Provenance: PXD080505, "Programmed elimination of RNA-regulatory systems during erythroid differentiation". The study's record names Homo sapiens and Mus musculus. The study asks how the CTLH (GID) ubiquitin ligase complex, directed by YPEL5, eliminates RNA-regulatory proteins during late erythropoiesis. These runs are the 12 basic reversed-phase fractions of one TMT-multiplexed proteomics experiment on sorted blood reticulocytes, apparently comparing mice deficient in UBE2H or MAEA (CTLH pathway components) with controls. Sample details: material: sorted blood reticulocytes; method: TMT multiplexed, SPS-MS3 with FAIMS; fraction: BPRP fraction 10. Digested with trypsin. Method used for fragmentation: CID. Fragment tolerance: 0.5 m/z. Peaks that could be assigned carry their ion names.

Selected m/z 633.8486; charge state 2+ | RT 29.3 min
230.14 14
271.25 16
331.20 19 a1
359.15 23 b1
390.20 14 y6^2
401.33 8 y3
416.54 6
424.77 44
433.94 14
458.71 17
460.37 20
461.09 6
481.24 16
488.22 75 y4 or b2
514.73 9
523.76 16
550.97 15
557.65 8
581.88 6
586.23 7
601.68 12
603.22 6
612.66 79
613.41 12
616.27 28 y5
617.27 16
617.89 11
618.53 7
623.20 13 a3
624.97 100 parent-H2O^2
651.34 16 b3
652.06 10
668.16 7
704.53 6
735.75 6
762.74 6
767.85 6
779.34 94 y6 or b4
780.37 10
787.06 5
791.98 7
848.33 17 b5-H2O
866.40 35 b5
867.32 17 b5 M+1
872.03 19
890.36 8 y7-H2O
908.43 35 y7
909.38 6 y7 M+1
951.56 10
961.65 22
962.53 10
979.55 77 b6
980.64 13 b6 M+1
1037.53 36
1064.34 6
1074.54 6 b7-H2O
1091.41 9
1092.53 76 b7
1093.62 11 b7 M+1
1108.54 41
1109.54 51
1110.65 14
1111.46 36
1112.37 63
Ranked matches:
1) [TMT6plex]-EEYQSLIR: 99%
Modified residues: a TMT 6/10/11-plex tag on the N-terminus; Formula: C53[13C]4H92N13[15N]O18; Calculated mass: 1265.6819 Da; Backbone bonds with an ion: 6 of 7; Neutral mass: 1265.683 Da